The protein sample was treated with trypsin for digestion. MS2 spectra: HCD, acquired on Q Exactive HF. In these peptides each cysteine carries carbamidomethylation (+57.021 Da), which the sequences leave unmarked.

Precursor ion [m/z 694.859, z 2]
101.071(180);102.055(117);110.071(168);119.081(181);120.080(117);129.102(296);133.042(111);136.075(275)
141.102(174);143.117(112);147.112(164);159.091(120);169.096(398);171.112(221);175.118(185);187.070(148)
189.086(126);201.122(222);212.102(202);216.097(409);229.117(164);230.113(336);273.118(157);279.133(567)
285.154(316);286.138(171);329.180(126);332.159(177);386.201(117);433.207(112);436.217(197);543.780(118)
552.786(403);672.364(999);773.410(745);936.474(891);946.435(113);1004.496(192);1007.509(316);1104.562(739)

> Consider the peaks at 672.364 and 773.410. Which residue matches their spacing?
The match is threonine (T): gap 101.046, residue mass 101.048.

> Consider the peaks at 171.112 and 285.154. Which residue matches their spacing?
The gap equals 114.042 and corresponds to asparagine (N), which has a residue mass of 114.043.

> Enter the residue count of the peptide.
The peptide is 13 residues long.

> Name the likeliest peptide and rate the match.
  LGNPAYTPEISAR: 0.99

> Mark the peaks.
102.055: imm. E, 136.075: imm. Y, 141.102: internal PA-CO, 143.117: a2, 169.096: internal PA, 171.112: b2, 175.118: y1, 201.122: internal IS, 212.102: internal NP, 285.154: b3, 332.159: internal PAY, 433.207: internal PAYT, 436.217: b5-NH3, 543.780: y10-H2O++, 552.786: y10++, 672.364: y6, 773.410: y7, 936.474: y8, 1007.509: y9, 1104.562: y10

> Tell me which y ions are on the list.
y1, y6, y7, y8, y9 and y10.

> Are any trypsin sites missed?
None present.